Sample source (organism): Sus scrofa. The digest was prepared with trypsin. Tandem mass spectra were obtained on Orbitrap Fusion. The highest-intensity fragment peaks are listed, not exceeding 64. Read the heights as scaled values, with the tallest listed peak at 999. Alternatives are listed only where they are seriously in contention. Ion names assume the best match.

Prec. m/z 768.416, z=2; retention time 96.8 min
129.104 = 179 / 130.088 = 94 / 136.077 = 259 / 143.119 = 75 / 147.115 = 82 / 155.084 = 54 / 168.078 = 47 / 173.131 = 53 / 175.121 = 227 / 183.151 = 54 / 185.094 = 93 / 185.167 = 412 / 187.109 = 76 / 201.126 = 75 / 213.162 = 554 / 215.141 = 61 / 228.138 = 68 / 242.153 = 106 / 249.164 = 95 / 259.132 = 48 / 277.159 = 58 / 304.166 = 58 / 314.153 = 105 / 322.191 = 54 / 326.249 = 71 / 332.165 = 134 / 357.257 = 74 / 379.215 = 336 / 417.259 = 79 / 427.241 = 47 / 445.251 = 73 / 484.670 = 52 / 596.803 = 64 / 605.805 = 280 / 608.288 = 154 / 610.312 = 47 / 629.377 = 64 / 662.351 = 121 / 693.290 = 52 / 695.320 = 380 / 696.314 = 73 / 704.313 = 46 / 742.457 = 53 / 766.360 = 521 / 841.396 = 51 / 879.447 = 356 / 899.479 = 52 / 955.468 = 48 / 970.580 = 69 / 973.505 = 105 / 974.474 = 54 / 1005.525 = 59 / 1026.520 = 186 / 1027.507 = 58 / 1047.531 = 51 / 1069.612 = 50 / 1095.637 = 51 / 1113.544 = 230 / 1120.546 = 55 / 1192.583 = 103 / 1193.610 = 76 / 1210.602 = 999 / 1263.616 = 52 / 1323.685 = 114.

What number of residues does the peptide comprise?
15 residues long.

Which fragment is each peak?
- 175.121: y1+
- 322.191: y2+
- 379.215: y3+
- 608.288: y6+
- 695.320: y7+
- 766.360: y8+
- 879.447: y9+
- 1026.520: y10+
- 1113.544: y11+
- 1210.602: y12+
- 605.805: y12++
- 1323.685: y13+
- 662.351: y13++
- 213.162: b2+
- 326.249: b3+
- 1192.583: y12-H2O+
- 596.803: y12-H2O++
- 185.167: a2+
- 185.094: int(PS)
- 314.153: int(PSF-H2O)
- 332.165: int(PSF)
- 445.251: int(LPSF)

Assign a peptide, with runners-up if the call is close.
VILPSFLASGGDGFR (prob. 99%)

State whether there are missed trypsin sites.
No site was missed.